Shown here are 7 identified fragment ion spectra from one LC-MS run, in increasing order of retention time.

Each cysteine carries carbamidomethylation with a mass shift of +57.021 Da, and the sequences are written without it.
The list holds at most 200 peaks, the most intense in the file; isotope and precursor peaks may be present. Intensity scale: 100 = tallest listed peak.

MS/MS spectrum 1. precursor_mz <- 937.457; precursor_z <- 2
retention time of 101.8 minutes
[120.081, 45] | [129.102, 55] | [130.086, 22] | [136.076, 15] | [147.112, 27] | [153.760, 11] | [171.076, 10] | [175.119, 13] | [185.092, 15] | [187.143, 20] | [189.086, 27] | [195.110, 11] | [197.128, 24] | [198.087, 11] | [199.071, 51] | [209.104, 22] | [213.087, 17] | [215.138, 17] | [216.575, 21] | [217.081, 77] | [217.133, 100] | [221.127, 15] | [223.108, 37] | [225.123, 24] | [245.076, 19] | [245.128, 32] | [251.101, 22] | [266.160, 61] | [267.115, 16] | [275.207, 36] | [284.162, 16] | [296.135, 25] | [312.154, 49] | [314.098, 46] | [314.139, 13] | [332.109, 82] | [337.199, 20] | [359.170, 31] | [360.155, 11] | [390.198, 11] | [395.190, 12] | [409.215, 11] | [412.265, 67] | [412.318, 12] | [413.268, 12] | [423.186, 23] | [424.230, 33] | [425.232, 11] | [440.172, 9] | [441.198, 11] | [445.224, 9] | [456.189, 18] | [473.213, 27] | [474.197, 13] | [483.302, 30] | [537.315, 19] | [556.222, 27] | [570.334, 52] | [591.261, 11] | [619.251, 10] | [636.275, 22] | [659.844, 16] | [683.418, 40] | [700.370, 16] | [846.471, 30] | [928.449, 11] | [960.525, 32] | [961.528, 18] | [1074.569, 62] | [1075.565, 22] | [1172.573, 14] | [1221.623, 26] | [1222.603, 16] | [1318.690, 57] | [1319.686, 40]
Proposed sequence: (pyro)-QLSEDPFNNYLSAHKK (99%)
Intensity explained: 59%
Stretches of unproven order: Q1-L2, N9-Y10
Peak assignments: 147.11 -> y1; 275.21 -> y2; 412.27 -> y3; 483.30 -> y4; 570.33 -> y5; 683.42 -> y6; 960.53 -> y8; 1074.57 -> y9; 1221.62 -> y10; 1318.69 -> y11; 659.84 -> y11^2; 225.12 -> b2; 312.15 -> b3; 441.20 -> b4; 556.22 -> b5; 129.10 -> y1-18; 130.09 -> y1-17; 423.19 -> b4-18; 197.13 -> a2; 284.16 -> a3; 928.45 -> precursor-18^2; 296.14 -> internal SAH; 314.10 -> internal SED-18; 332.11 -> internal SED; 337.20 -> internal AHK; 359.17 -> internal PFN; 360.16 -> internal DPF; 409.22 -> internal LSAH; 424.23 -> internal SAHK; 473.21 -> internal PFNN; 474.20 -> internal DPFN; 636.28 -> internal PFNNY; 120.08 -> imm(F); 136.08 -> imm(Y); 413.27 -> y3+i; 425.23 -> internal SAHK+i; 961.53 -> y8+i; 1075.57 -> y9+i; 1319.69 -> y11+i

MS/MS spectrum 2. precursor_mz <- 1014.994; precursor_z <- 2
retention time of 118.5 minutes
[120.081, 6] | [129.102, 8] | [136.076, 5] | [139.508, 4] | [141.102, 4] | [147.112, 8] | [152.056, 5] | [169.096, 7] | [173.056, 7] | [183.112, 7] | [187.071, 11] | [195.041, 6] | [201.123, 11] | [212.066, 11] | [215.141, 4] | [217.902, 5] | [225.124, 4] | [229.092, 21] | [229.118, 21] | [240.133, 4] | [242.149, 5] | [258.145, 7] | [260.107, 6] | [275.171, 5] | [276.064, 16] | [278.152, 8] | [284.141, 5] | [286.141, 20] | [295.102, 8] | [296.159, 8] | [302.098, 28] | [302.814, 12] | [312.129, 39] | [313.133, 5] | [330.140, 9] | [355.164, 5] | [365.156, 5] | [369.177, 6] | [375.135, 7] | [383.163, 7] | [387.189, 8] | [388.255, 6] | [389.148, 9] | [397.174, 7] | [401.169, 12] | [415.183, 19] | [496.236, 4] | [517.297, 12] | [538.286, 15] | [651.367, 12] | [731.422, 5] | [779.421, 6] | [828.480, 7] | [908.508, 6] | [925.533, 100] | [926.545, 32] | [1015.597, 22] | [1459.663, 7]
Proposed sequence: IDGEVCDLSDPPTLELQK (99%)
Intensity explained: 52%
Stretches of unproven order: I1-D2, V5-D10, T13-L14
Peak assignments: 147.11 -> y1; 275.17 -> y2; 388.26 -> y3; 517.30 -> y4; 731.42 -> y6; 828.48 -> y7; 925.53 -> y8; 229.12 -> b2; 286.14 -> b3; 415.18 -> b4; 129.10 -> y1-18; 908.51 -> y8-17; 397.17 -> b4-18; 496.24 -> b5-18; 201.12 -> a2; 258.15 -> a3; 387.19 -> a4; 278.15 -> internal PPT-18; 296.16 -> internal PPT; 302.10 -> internal DGE; 375.14 -> internal VCD; 389.15 -> internal EVC; 538.29 -> internal PPTLE; 651.37 -> internal PPTLEL

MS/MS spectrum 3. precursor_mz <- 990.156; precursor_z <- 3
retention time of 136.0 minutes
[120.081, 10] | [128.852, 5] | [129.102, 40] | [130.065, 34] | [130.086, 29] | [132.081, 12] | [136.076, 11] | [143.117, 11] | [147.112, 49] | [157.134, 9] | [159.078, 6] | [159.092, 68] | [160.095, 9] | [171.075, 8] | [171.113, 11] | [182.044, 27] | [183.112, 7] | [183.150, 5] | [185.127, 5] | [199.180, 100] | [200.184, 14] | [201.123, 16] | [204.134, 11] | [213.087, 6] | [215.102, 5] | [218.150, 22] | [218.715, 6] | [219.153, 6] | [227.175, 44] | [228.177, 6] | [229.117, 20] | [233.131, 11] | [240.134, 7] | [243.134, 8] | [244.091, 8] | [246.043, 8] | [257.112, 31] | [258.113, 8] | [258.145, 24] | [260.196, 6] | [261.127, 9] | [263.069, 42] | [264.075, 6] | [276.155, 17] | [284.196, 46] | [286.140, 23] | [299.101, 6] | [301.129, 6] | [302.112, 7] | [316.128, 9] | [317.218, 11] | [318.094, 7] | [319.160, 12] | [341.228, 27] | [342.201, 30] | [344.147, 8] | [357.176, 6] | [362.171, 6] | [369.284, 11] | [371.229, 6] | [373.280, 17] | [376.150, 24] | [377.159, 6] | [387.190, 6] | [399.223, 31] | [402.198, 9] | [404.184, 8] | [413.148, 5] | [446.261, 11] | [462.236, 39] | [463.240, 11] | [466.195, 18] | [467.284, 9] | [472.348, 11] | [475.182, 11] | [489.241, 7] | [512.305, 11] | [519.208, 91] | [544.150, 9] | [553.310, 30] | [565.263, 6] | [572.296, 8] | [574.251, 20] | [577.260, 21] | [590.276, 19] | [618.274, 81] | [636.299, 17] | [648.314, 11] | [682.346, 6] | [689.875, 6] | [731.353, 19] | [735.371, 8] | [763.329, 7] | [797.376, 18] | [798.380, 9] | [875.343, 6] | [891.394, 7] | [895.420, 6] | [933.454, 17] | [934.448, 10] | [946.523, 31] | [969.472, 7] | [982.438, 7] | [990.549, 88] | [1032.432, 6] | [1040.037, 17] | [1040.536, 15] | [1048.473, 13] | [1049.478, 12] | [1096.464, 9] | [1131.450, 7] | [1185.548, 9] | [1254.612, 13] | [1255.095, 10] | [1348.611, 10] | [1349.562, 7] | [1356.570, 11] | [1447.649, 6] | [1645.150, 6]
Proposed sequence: ALRPDEDRLTPIHSVYVDQWDWEK (90%)
Intensity explained: 24%
Stretches of unproven order: A1-L2, P4-D5, R8-D18
Peak assignments: 147.11 -> y1; 276.16 -> y2; 462.24 -> y3; 577.26 -> y4; 763.33 -> y5; 891.39 -> y6; 185.13 -> b2; 341.23 -> b3; 553.31 -> b5; 682.35 -> b6; 797.38 -> b7; 129.10 -> y1-18; 130.09 -> y1-17; 258.15 -> y2-18; 130.07 -> y2-17^2; 157.13 -> a2; 136.08 -> imm(Y); 159.09 -> imm(W); 160.10 -> imm(W)+i; 463.24 -> y3+i; 798.38 -> b7+i
Probable co-eluting peptide: IIGIDLGTTNSCVAVM(ox)DGK, 2+, precursor 990.49. Ions: 204.13 -> y2; 227.18 -> b2; 284.20 -> b3; 319.16 -> y3; 466.20 -> y4; 512.31 -> b5; 565.26 -> y5; 636.30 -> y6; 735.37 -> y7

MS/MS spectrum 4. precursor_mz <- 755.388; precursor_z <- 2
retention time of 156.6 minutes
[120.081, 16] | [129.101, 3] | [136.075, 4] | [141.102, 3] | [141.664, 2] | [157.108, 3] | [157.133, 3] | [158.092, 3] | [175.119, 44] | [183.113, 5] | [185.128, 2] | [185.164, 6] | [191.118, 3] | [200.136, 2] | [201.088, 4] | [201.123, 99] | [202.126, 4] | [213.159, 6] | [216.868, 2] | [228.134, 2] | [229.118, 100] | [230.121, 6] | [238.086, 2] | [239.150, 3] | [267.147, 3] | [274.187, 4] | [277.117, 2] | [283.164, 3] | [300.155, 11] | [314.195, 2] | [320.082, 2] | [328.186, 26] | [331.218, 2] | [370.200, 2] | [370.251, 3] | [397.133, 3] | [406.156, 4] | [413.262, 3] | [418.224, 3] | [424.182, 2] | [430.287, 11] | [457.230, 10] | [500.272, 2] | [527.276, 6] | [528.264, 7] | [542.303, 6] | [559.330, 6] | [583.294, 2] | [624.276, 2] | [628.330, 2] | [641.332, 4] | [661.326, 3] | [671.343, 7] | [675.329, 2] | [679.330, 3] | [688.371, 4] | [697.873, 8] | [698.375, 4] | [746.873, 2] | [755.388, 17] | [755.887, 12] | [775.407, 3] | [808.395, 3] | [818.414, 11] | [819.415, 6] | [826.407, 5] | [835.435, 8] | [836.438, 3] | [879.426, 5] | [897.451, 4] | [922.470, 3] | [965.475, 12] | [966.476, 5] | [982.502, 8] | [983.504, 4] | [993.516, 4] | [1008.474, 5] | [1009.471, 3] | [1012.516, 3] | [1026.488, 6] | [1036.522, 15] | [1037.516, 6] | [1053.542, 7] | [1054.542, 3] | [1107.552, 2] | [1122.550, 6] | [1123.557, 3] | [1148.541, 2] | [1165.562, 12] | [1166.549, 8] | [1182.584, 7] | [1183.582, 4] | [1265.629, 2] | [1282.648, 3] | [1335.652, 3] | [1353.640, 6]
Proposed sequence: DLVEAFFEEVRR (99%)
Intensity explained: 78%
Stretches of unproven order: none
Peak assignments: 175.12 -> y1; 331.22 -> y2; 430.29 -> y3; 559.33 -> y4; 688.37 -> y5; 835.44 -> y6; 418.22 -> y6^2; 982.50 -> y7; 1053.54 -> y8; 527.28 -> y8^2; 1182.58 -> y9; 641.33 -> y10^2; 697.87 -> y11^2; 229.12 -> b2; 328.19 -> b3; 457.23 -> b4; 528.26 -> b5; 675.33 -> b6; 1335.65 -> b11; 157.11 -> y1-18; 158.09 -> y1-17; 314.20 -> y2-17; 413.26 -> y3-17; 542.30 -> y4-17; 671.34 -> y5-17; 818.41 -> y6-17; 965.48 -> y7-17; 1036.52 -> y8-17; 1165.56 -> y9-17; 201.12 -> a2; 500.27 -> a5; 746.87 -> precursor-17^2; 755.39 -> precursor^2; 185.16 -> internal LV-28; 201.09 -> internal EA; 213.16 -> internal LV; 277.12 -> internal FE; 300.16 -> internal VEA; 424.18 -> internal FFE; 120.08 -> imm(F); 202.13 -> a2+i; 230.12 -> b2+i; 698.38 -> y11^2+i; 755.89 -> precursor^2+i; 819.42 -> y6-17+i; 836.44 -> y6+i; 966.48 -> y7-17+i; 983.50 -> y7+i; 1054.54 -> y8+i; 1183.58 -> y9+i

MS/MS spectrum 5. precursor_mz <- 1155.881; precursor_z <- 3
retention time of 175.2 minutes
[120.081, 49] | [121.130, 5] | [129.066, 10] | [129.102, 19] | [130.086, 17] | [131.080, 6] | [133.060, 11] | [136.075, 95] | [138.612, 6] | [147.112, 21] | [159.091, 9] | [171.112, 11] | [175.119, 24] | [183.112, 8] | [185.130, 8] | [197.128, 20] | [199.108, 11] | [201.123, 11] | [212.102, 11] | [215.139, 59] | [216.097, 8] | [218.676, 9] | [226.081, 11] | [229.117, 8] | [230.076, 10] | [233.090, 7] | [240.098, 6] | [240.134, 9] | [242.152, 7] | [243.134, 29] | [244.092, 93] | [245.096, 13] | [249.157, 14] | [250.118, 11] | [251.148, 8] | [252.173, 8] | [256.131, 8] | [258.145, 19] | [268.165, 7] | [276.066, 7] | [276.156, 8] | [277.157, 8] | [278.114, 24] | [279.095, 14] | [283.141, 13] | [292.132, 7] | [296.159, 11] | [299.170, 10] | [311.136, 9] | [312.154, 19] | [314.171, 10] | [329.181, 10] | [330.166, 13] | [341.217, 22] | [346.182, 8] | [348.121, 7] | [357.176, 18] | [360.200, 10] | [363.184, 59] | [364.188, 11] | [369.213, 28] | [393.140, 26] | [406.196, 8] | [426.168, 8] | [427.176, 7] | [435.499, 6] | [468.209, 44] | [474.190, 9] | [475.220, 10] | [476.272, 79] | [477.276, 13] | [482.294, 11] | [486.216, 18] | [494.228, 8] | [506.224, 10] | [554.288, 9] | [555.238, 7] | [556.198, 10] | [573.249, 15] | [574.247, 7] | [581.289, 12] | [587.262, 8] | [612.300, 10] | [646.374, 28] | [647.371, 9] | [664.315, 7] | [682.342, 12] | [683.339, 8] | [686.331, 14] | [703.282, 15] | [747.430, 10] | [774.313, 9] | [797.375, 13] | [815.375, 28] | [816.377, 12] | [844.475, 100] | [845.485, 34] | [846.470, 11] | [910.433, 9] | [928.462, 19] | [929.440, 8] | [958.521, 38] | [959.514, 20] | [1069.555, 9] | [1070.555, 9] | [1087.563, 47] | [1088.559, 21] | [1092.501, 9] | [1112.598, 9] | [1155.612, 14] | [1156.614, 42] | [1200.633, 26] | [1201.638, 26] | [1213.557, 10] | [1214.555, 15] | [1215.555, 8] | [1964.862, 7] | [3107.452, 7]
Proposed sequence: EIAGDLTDIYNEGTAFYDNYIENPTGILSEK (99%)
Intensity explained: 73%
Stretches of unproven order: E1-I2, G4-D5, L6-D8, Y10-Y20, G26-I27
Peak assignments: 147.11 -> y1; 276.16 -> y2; 363.18 -> y3; 476.27 -> y4; 646.37 -> y6; 747.43 -> y7; 844.48 -> y8; 958.52 -> y9; 1087.56 -> y10; 1200.63 -> y11; 243.13 -> b2; 314.17 -> b3; 486.22 -> b5; 815.38 -> b8; 928.46 -> b9; 129.10 -> y1-18; 130.09 -> y1-17; 258.15 -> y2-18; 1069.56 -> y10-18; 296.16 -> b3-18; 468.21 -> b5-18; 581.29 -> b6-18; 682.34 -> b7-18; 797.38 -> b8-18; 215.14 -> a2; 129.07 -> internal AG; 171.11 -> internal GI; 183.11 -> internal LS-18; 185.13 -> internal IA; 199.11 -> internal PT; 201.12 -> internal LS; 212.10 -> internal NP; 216.10 -> internal NE-28; 226.08 -> internal NE-18; 229.12 -> internal DL; 230.08 -> internal DN; 242.15 -> internal IAG; 244.09 -> internal NE; 249.16 -> internal IY-28; 250.12 -> internal YN-28; 256.13 -> internal PTG; 277.16 -> internal IY; 278.11 -> internal YN; 279.10 -> internal YD; 283.14 -> internal FY-28; 311.14 -> internal FY; 312.15 -> internal DLT-18; 330.17 -> internal DLT; 357.18 -> internal IEN; 369.21 -> internal PTGI; 393.14 -> internal YDN; 406.20 -> internal YIE; 426.17 -> internal FYD; 482.29 -> internal PTGIL; 506.22 -> internal DIYN; 120.08 -> imm(F); 136.08 -> imm(Y); 245.10 -> internal NE+i; 364.19 -> y3+i; 477.28 -> y4+i; 816.38 -> b8+i; 845.49 -> y8+i; 1070.56 -> y10-18+i; 1088.56 -> y10+i; 1201.64 -> y11+i

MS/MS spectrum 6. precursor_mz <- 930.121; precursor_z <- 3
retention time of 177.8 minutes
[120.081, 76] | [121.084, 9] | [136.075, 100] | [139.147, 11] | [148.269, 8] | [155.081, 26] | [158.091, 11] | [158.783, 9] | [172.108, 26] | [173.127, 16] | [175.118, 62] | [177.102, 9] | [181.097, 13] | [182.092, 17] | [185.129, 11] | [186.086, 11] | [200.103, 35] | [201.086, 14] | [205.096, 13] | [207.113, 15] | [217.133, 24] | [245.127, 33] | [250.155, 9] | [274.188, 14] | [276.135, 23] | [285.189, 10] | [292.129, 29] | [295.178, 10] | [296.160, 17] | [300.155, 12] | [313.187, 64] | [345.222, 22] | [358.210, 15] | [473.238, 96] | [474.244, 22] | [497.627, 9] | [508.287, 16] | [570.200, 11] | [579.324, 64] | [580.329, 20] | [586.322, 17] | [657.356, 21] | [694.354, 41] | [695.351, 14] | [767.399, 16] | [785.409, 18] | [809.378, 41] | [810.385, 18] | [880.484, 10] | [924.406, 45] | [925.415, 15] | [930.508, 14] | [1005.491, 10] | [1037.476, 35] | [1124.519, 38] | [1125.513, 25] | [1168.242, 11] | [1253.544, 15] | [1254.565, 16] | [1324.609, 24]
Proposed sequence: QAIPFLDIAYQGFAESLDDDAYAVR (99%)
Intensity explained: 88%
Stretches of unproven order: Q1-A2, P4-D7, I8-F13
Peak assignments: 175.12 -> y1; 274.19 -> y2; 345.22 -> y3; 508.29 -> y4; 579.32 -> y5; 694.35 -> y6; 809.38 -> y7; 924.41 -> y8; 1037.48 -> y9; 1124.52 -> y10; 1253.54 -> y11; 1324.61 -> y12; 200.10 -> b2; 313.19 -> b3; 785.41 -> b7; 158.09 -> y1-17; 182.09 -> b2-18; 295.18 -> b3-18; 296.16 -> b3-17; 767.40 -> b7-18; 880.48 -> b8-18; 172.11 -> a2; 285.19 -> a3; 177.10 -> internal GF-28; 185.13 -> internal AI; 186.09 -> internal QG; 201.09 -> internal AE; 205.10 -> internal GF; 217.13 -> internal PF-28; 245.13 -> internal PF; 276.14 -> internal GFA; 292.13 -> internal YQ; 300.16 -> internal DIA; 358.21 -> internal IPF; 473.24 -> internal PFLD; 586.32 -> internal PFLDI; 657.36 -> internal PFLDIA; 120.08 -> imm(F); 136.08 -> imm(Y); 121.08 -> imm(F)+i; 474.24 -> internal PFLD+i; 580.33 -> y5+i; 695.35 -> y6+i; 810.39 -> y7+i; 925.42 -> y8+i; 1125.51 -> y10+i

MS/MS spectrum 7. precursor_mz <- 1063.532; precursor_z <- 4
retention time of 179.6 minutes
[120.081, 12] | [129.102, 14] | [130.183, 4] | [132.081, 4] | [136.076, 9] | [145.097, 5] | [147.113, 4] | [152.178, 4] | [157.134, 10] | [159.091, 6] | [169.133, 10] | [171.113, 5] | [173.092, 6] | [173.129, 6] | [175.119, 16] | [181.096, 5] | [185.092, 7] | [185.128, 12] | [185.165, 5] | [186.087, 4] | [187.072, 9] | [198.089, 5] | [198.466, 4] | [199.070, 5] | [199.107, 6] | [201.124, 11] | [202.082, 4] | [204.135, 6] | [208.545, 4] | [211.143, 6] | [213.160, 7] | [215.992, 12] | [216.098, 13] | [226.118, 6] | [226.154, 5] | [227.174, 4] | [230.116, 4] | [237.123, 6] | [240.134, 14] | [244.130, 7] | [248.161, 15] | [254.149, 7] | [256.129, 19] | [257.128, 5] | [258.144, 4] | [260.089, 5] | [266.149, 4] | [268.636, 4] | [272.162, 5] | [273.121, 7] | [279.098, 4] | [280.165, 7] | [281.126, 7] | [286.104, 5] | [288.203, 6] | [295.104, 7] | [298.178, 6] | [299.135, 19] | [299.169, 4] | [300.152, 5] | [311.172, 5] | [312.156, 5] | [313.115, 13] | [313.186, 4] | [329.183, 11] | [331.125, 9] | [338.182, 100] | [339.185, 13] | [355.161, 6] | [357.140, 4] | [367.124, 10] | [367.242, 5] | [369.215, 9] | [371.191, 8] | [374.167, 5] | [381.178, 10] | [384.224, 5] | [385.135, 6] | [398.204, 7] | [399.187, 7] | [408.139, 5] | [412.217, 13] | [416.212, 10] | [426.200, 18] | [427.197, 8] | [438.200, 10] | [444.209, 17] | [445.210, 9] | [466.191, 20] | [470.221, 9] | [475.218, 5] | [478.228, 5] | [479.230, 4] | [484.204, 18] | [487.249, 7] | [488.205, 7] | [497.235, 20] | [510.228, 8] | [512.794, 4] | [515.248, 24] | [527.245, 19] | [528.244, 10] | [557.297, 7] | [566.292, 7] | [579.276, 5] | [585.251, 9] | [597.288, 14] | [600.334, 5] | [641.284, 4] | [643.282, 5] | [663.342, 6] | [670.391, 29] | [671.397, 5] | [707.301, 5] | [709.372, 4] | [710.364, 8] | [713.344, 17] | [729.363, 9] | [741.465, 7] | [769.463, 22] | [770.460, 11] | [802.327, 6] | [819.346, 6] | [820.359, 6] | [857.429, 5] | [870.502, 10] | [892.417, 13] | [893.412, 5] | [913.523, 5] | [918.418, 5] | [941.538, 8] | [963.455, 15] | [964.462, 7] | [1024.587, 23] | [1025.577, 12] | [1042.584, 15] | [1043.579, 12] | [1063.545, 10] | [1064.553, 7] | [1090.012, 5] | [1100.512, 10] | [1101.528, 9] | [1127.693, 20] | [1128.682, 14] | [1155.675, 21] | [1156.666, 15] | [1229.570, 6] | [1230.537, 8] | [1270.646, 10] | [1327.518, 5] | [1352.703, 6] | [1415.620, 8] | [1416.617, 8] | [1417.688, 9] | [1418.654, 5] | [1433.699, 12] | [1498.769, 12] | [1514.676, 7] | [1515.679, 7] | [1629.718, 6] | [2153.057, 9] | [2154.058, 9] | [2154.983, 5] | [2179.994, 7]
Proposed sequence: ADGSLAIVNTSNAATPVSGEDKPLLTVDVWEHAYYIDYR (90%)
Intensity explained: 35%
Stretches of unproven order: A1-D2, G3-S4, I7-K22, P23-V27, D28-V29, I36-D37
Peak assignments: 175.12 -> y1; 338.18 -> y2; 566.29 -> y4; 729.36 -> y5; 892.42 -> y6; 963.46 -> y7; 1100.51 -> y8; 1229.57 -> y9; 1415.62 -> y10; 1629.72 -> y12; 2153.06 -> y17; 187.07 -> b2; 331.13 -> b4; 444.21 -> b5; 515.25 -> b6; 438.20 -> y6-17^2; 313.12 -> b4-18; 426.20 -> b5-18; 497.24 -> b6-18; 1090.01 -> b23-17^2; 216.10 -> a3; 416.21 -> a5; 487.25 -> a6; 226.12 -> internal AAT-18; 240.13 -> internal GSL-18; 244.13 -> internal AAT; 254.15 -> internal SLA-18; 258.14 -> internal GSL; 260.09 -> internal DGS; 272.16 -> internal SLA; 273.12 -> internal SNA; 280.17 -> internal TPV-18; 298.18 -> internal TPV; 329.18 -> internal GSLA; 369.22 -> internal ATPV; 374.17 -> internal TSNA; 470.22 -> internal EDKP; 585.25 -> internal PVSGED; 136.08 -> imm(Y); 159.09 -> imm(W); 339.19 -> y2+i; 445.21 -> b5+i; 964.46 -> y7+i; 1416.62 -> y10+i; 2154.06 -> y17+i

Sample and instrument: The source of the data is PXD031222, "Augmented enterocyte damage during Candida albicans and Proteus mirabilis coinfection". The study's record names Candida albicans and Proteus mirabilis HI4320. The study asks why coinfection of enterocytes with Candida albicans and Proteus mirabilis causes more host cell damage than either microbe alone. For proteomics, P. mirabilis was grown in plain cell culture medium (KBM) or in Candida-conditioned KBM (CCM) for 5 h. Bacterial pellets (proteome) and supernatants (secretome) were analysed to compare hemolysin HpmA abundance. Proteins were cut into peptides with trypsin. Which instrument? Q Exactive HF.